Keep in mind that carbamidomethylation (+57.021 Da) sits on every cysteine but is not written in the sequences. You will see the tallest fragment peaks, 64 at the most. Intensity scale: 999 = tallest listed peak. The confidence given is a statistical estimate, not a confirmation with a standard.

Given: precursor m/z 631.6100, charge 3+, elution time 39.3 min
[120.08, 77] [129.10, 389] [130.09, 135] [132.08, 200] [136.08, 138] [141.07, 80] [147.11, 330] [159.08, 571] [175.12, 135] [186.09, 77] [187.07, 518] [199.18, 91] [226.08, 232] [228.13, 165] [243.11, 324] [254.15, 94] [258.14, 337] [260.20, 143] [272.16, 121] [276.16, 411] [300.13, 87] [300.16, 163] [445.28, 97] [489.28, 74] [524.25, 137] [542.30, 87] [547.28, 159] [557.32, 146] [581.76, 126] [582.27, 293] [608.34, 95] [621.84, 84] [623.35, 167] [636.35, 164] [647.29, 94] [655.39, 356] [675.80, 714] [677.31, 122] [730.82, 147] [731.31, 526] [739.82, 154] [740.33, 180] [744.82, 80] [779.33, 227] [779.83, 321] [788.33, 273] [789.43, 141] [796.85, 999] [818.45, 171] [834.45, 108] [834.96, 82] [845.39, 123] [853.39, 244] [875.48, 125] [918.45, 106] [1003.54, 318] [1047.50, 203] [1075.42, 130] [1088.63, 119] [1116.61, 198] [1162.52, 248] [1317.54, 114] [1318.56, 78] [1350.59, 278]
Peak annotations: {"y1 +K": 147.11, "y2 +E": 276.16, "y4 +RD": 547.28, "y7 +ELE": 918.45, "y8 +E": 1047.50, "y8++": 524.25, "y9 +D": 1162.52, "y9++": 581.76, "y10++ +M": 647.29, "y11 +G": 1350.59, "y11++": 675.80, "y12++ +Q": 739.82, "y13++ +N": 796.85, "y14++ +I": 853.39, "b2 +DA": 187.07, "b3 +I": 300.16, "y1-H2O": 129.10, "y1-NH3": 130.09, "y2-H2O": 258.14, "y12-H2O++": 730.82, "y12-NH3++": 731.31, "y13-NH3++": 788.33, "a2": 159.08, "a3": 272.16, "internal-QG": 186.09, "internal-IN": 228.13, "internal-NQ": 243.11, "internal-NQG": 300.13, "y12++ M+1": 740.33}
Top hit: DAINQGMDEELERDEK selected as M+1 (confidence 80%) or DAIN(deam)QGMDEELERDEK (confidence 5%)
The 1 Da shift has two readings: isotope or deamidation.
Taxon: Homo sapiens
Precursor neutral mass: 1891.808 Da (M+1 peak)

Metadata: Derived from Homo sapiens. For digestion, trypsin was used. MS/MS fragmentation: HCD.